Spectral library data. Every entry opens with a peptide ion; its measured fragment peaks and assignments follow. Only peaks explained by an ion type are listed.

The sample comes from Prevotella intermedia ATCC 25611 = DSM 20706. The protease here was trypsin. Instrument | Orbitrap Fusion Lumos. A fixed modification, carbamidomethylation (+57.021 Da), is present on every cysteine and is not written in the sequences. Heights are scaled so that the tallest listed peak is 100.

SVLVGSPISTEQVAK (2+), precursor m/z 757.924
159.112 23 a2
187.107 58 b2
300.192 54 b3
357.213 13 int. LVGS
486.771 16 y9^2+
762.400 27 y7
875.485 16 y8
972.534 86 y9
1059.563 23 y10
1116.588 100 y11
1215.653 51 y12
Probability: 99%

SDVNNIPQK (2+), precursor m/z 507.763
84.080 8 immonium K-NH3
86.096 7 immonium L/I
129.102 19 y1-H2O
130.086 7 y1-NH3
147.112 17 y1
175.071 15 a2
203.066 26 b2
214.118 7 int. VN
226.118 21 int. PQ
229.092 8 int. NN
258.145 4 y2-NH3
275.171 7 y2
302.134 6 b3
328.161 5 int. VNN
372.223 100 y3
485.307 9 y4
513.193 7 b5-NH3
530.218 6 b5
599.350 12 y5
643.304 6 b6
696.367 6 y6-NH3
713.393 41 y6
812.462 14 y7
Probability: 99%